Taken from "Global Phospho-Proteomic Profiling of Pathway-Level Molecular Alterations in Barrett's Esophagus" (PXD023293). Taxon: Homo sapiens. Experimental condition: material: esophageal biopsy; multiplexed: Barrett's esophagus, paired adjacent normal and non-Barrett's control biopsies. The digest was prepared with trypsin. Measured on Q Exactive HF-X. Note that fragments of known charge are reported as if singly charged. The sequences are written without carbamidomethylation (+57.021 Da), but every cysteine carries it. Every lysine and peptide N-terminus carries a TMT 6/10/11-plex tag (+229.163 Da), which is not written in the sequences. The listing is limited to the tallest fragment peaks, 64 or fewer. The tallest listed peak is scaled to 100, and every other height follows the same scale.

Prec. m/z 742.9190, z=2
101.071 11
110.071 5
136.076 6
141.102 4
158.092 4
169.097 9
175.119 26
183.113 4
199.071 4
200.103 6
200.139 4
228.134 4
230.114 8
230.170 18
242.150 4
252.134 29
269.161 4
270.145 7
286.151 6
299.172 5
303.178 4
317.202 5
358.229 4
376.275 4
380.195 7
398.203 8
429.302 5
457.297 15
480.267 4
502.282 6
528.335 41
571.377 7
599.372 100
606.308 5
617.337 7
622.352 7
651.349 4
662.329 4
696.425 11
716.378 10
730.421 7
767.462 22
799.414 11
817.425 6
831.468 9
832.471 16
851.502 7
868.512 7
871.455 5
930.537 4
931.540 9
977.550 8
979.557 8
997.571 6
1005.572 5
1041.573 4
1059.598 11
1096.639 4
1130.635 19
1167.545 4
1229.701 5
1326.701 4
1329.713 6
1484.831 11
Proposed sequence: SYPGLTSYLVR (confidence 90%)
Modified residues: only the fixed ones
Mass error: -0.2 ppm
Explained intensity: 14%
Cleavages seen: 4 of 10
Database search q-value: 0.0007
Source protein: Neutrophil gelatinase-associated lipocalin (LCN2, P80188)
Protein positions: 119-129
Taxon: Homo sapiens
Residues whose order the peaks leave open: P3-G4, L5-V10
Fragment annotation: 175.119: y(1) +R | 851.502: y(7) | 1005.572: y(9) +PG | 317.202: b(1) +S | 480.267: b(2) +Y | 158.092: y(1)-NH3 | 1484.831: p | 136.076: immonium Y | 230.170: whole tag